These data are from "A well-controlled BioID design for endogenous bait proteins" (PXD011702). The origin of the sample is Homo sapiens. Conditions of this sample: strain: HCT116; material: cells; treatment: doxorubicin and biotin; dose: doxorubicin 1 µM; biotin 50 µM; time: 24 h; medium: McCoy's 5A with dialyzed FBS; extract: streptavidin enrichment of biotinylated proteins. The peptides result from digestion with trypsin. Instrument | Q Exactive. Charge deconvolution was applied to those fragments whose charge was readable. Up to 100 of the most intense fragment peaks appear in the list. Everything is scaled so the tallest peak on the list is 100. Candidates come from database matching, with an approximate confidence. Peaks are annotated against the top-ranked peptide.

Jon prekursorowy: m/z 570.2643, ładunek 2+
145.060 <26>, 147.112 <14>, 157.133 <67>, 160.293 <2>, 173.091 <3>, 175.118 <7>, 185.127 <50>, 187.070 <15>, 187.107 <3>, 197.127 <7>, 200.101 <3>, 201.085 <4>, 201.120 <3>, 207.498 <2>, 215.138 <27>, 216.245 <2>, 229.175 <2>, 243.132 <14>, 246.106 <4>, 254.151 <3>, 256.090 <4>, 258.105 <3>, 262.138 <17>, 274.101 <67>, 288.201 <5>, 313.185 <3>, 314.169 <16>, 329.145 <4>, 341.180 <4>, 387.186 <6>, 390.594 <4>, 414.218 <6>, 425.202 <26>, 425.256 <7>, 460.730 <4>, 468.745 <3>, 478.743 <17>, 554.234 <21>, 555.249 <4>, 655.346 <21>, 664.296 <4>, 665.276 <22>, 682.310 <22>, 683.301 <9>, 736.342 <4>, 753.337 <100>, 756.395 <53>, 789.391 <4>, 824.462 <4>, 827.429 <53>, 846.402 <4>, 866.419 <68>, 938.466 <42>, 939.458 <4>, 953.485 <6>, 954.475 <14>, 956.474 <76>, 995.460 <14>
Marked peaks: 753.337 is y6, 866.419 is y7, 274.101 is b3, 425.202 is y3, 145.060 is b2, 665.276 is y5-NH3, 262.138 is y2, 314.169 is int ELA, 995.460 is y8, 147.112 is y1, 387.186 is b4, 664.296 is y5-H2O, 256.090 is b3-H2O, 329.145 is int AQE, 246.106 is a3, 313.185 is int LAQ
Candidate sequences:
1. SGELAQEYDK (confidence 99%)
PTMs: none | Molecular formula: C48H74N12O20 | Intensity explained: 39% | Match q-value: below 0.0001 | Taxon: Homo sapiens | Residues the ladder does not order: S1-G2, A5-E7